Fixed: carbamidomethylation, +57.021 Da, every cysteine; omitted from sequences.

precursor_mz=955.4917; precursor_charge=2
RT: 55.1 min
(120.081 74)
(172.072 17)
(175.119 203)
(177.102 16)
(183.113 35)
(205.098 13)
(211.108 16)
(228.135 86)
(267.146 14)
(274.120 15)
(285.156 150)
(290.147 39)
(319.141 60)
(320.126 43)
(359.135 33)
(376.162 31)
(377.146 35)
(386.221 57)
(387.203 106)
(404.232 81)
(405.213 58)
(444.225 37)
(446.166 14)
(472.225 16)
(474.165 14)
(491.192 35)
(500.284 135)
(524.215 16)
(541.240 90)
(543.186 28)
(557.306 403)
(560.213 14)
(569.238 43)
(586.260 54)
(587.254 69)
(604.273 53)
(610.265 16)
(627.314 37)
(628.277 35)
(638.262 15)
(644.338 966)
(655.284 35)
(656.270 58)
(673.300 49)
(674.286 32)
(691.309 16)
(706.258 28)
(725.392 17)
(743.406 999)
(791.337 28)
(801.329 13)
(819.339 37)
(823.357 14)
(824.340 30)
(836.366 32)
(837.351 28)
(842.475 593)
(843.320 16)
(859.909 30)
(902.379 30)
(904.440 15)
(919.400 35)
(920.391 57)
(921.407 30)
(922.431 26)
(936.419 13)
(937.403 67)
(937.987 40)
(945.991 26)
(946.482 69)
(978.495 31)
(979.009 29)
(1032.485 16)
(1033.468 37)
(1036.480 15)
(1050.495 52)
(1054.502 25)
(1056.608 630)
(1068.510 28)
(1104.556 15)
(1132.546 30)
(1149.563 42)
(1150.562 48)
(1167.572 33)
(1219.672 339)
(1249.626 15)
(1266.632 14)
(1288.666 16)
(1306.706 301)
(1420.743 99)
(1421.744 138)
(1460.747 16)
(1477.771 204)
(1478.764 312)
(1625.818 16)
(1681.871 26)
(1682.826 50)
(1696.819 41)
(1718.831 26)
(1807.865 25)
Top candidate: LNGFGN[+0.9840]SYTLVVSGPLDR (confidence 0.99)
Elemental formula: C85H132N22O28
Calculated mass: 1908.9581 Da
Error: +5.6 ppm
Explained intensity: 74%
Neutral mass: 1908.969 Da
Peak assignments: 743.406 is y7 | 644.338 is y6 | 1056.608 is y10 | 842.475 is y8 | 557.306 is y5 | 1219.672 is y11 | 1478.764 is y14 | 1306.706 is y12 | 175.119 is y1 | 285.156 is b3 | 500.284 is y4 | 228.135 is b2 | 120.081 is F immonium | 946.482 is p-18(2+) | 937.403 is b9-18 | 319.141 is internal NGF | 586.260 is b6-18 | 604.273 is b6 | 1050.495 is b10-18 | 673.300 is b7-18 | 1150.562 is b11-18 isotope | 320.126 is internal FGN[+0.9840] | 1149.563 is b11-18 | 290.147 is y2 | 627.314 is y6-17 | 377.146 is internal GFGN[+0.9840] | 1167.572 is b11 | 836.366 is b8-18 | 674.286 is b7-17 | 376.162 is internal NGFG | 1068.510 is b10 | 837.351 is b8-17 | 1718.831 is b17-17 | 172.072 is internal NG | 725.392 is y7-18 | 177.102 is internal GF-28 | 691.309 is b7 | 211.108 is b2-17 | 472.225 is b5-17 | 1460.747 is y14-18 | 1625.818 is y15 | 267.146 is b3-18 | 1266.632 is b12 | 205.098 is internal GF

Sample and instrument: The sample was prepared from Homo sapiens. Digested with trypsin. Precursor fragmentation: HCD.